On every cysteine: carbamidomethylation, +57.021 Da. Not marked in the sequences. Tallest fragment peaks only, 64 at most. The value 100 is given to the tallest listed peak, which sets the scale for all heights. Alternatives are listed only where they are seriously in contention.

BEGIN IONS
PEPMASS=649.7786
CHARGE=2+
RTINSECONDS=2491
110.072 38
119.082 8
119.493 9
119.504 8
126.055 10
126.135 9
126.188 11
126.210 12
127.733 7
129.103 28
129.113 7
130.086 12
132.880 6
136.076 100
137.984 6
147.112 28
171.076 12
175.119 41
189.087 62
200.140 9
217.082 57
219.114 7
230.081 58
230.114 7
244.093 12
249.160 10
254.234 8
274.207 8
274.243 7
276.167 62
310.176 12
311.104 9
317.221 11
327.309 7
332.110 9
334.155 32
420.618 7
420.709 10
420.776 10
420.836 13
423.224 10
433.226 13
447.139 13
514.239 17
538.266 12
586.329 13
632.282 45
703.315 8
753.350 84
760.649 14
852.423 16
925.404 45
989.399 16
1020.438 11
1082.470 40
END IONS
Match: SEDDVSQFDTR
P(correct): 0.99
Alternatives: -
Theoretical neutral mass: 1297.5422 Da | Explained intensity: 36% | Cleavages seen: 7 of 10 | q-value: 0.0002 | Protein's organism: Drosophila melanogaster | Measured neutral mass: 1297.543 Da | Stretches of unproven order: S1-E2, S6-Q7, F8-D9
Ion assignments:
* 129.113 = imm R
* 175.119 = y1
* 189.087 = a2
* 217.082 = b2
* 276.167 = y2
* 332.110 = b3
* 447.139 = b4
* 538.266 = y4
* 753.350 = y6
* 852.423 = y7
* 1082.470 = y9

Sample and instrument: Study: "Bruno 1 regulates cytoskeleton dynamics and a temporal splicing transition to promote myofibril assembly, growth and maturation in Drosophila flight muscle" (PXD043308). Sample from Drosophila melanogaster. Recorded for this sample: material: flight muscle. Proteins were proteolysed with trypsin. These are HCD spectra acquired on Q Exactive HF.